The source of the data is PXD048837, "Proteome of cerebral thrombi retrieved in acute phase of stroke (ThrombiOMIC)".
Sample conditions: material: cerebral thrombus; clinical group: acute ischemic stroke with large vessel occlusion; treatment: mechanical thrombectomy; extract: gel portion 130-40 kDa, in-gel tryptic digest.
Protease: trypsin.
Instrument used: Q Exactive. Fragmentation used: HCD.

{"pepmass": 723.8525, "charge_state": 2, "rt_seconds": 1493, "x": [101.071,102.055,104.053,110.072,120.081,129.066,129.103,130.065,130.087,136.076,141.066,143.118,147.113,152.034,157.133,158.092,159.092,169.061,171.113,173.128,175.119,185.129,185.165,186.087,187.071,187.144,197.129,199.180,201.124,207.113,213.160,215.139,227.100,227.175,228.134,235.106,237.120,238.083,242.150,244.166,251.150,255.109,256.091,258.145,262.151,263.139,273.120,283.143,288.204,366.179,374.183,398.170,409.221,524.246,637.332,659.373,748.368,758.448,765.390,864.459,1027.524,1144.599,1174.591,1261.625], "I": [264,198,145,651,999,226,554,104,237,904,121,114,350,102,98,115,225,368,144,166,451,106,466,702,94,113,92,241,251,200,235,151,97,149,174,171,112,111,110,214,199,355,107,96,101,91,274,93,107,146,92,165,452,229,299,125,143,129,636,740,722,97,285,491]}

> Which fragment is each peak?
175.12 y1, 262.15 y2, 409.22 y3, 524.25 y4, 637.33 y5, 765.39 y6, 864.46 y7, 1027.52 y8, 1174.59 y9, 1261.63 y10, 186.09 b2, 273.12 b3, 748.37 y6-NH3, 169.06 b2-NH3, 255.11 b3-H2O, 256.09 b3-NH3, 158.09 a2, 207.11 int SF-CO, 228.13 int VQ, 235.11 int SF, 242.15 int QI, 263.14 int YV, 398.17 int SFY, 101.07 imm Q, 120.08 imm F, 136.08 imm Y

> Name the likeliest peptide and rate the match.
GQSFYVQIDFSR
Confidence in the match: very high

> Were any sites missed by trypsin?
No missed cleavages.